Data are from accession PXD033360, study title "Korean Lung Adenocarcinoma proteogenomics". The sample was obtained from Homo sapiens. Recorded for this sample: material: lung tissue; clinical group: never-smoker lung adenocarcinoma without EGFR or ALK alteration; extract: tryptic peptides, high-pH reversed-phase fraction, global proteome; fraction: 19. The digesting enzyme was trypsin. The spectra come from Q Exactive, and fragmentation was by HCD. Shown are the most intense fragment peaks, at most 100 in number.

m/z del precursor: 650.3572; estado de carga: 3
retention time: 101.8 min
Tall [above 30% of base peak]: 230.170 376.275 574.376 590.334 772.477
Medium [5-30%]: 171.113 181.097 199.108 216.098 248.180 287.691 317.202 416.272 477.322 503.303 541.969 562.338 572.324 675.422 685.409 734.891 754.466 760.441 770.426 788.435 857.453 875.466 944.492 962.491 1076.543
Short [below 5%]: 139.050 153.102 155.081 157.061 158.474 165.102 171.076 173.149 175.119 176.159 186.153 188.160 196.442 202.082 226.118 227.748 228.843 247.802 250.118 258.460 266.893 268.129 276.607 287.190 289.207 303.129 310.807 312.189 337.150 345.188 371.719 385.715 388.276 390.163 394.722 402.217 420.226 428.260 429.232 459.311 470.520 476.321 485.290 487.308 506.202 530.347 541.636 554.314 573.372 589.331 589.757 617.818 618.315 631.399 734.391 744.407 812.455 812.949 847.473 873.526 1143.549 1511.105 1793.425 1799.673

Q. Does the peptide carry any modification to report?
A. Yes, namely a TMT 6/10/11-plex tag on the N-terminus and a TMT 6/10/11-plex tag on K15.

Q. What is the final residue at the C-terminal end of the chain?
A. Lysine, i.e. K.

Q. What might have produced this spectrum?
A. {"[TMT6plex]-SVSSPTSSNTPTPTK[TMT6plex]": "99%"}

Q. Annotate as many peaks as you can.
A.
171.113 int(PT-CO)
181.097 int(PT-H2O)
199.108 int(PT)
202.082 int(SN)
216.098 int(NT)
230.170 cleaved tag
287.691 y3++
289.207 a1+
303.129 int(SNT)
317.202 b1+
376.275 y1+
388.276 a2+
390.163 int(TSSN)
416.272 b2+
428.260 y6-H2O++
459.311 y2-H2O+
477.322 y2+
485.290 b3-H2O+
503.303 b3+
562.338 a4+
572.324 b4-H2O+
574.376 y3+
590.334 b4+
675.422 y4+
754.466 y5-H2O+
760.441 a6+
770.426 b6-H2O+
772.477 y5+
788.435 b6+
847.473 a7+
857.453 b7-H2O+
873.526 y6+
875.466 b7+
944.492 b8-H2O+
962.491 b8+
1076.543 b9+

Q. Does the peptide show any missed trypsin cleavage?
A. No missed cleavages.

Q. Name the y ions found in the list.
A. y1, y2, y3, y4, y5 and y6.